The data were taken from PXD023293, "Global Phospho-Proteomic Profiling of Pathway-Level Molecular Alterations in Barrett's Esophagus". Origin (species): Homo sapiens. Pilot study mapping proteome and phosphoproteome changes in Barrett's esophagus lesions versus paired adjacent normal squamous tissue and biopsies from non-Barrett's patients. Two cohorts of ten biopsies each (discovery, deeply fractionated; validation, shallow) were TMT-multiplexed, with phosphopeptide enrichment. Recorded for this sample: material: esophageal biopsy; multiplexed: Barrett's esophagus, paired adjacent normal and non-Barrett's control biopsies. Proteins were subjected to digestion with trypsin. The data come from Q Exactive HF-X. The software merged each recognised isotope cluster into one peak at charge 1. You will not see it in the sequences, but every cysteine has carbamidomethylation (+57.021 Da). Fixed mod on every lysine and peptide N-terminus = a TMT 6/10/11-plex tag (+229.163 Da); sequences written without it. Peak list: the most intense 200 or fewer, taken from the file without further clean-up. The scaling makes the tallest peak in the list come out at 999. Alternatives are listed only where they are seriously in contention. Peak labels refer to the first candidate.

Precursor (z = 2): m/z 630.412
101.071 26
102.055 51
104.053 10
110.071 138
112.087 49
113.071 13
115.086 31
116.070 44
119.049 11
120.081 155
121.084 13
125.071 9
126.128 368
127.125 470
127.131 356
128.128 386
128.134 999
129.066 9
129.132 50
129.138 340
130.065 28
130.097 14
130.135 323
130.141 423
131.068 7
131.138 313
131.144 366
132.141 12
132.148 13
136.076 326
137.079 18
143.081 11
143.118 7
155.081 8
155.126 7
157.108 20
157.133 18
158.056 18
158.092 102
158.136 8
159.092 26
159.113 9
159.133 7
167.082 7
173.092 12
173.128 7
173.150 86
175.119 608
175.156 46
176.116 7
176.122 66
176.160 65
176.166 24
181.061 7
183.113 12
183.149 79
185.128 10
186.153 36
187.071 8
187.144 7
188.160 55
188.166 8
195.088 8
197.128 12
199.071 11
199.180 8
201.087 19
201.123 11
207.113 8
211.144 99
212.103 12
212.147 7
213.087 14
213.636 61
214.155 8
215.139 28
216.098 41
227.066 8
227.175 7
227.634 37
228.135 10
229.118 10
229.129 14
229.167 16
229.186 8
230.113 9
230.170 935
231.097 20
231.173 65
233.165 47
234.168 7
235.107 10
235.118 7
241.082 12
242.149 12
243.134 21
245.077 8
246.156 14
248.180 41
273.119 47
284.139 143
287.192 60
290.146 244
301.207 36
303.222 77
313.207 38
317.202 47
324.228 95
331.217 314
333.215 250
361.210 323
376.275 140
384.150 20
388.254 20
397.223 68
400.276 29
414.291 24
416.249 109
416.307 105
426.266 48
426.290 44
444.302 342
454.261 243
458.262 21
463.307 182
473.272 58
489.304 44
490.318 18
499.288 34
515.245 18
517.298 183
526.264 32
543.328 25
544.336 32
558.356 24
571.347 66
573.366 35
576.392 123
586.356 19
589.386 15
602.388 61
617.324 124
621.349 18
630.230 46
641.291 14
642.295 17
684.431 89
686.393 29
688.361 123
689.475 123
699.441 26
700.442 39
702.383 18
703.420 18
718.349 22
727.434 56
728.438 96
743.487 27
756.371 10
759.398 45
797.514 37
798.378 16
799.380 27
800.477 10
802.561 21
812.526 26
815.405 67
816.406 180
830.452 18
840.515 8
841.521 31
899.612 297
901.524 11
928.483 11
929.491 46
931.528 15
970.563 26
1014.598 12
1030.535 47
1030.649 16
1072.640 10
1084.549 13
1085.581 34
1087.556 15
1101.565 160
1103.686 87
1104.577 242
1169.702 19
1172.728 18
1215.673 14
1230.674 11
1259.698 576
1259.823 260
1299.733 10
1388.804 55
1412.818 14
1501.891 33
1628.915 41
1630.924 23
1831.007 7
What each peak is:
376.275,y1
463.307,y2
576.392,y3
689.475,y4
802.561,y5
899.612,y6
361.210,b1
458.262,b2
571.347,b3
684.431,b4
797.514,b5
333.215,a1
1259.823,prec
104.053,imm M
230.170,intact tag
126.128,reporter
127.125,reporter
127.131,reporter
128.128,reporter
128.134,reporter
129.132,reporter
129.138,reporter
130.135,reporter
130.141,reporter
131.138,reporter
131.144,reporter
132.141,reporter 13C
132.148,reporter 13C
231.173,intact tag 13C
Proposed sequence: MPILISK [firm, 99%]
Mods: only the fixed ones
Explained intensity: 47%
Cleavages seen: 6 of 6
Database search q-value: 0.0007